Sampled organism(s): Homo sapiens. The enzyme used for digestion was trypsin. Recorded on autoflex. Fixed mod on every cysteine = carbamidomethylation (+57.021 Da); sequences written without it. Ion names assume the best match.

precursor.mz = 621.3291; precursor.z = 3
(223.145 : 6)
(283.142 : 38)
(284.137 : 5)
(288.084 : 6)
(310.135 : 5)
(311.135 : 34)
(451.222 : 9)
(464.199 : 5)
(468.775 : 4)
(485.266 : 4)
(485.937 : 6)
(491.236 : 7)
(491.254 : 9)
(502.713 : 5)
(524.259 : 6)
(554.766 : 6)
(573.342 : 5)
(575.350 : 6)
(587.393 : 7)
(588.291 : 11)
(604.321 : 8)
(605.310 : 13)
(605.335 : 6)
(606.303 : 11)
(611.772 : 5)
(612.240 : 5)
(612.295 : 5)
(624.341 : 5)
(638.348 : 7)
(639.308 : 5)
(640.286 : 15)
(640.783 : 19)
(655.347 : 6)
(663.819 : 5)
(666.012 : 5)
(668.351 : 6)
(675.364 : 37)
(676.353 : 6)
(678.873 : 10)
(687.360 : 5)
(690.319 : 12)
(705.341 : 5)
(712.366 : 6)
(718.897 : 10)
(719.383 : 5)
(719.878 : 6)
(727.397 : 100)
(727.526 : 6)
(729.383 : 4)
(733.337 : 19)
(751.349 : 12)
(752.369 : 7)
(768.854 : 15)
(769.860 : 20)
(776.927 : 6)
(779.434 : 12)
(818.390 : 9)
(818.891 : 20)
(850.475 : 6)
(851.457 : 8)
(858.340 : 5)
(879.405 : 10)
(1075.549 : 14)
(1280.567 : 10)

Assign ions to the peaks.
451.22 -> y3 +FER, 588.29 -> y4 +H, 751.35 -> y5 +Y, 879.41 -> y6 +Q, 611.77 -> y9++ +DDL, 640.29 -> y10++ +G, 733.34 -> y12++ +SV, 768.85 -> y13++ +A, 818.39 -> y14++ +V, 640.78 -> y10++ 13C

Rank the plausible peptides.
LLVASVGDDLQYHFER (high)

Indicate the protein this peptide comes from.
Golgin-45 (BLZF1, Q9H2G9), residues 164 to 179.

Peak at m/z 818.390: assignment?
The signal at m/z 818.390 corresponds to y14++, namely the last 14 residues (VASVGDDLQYHFER), charge 2+.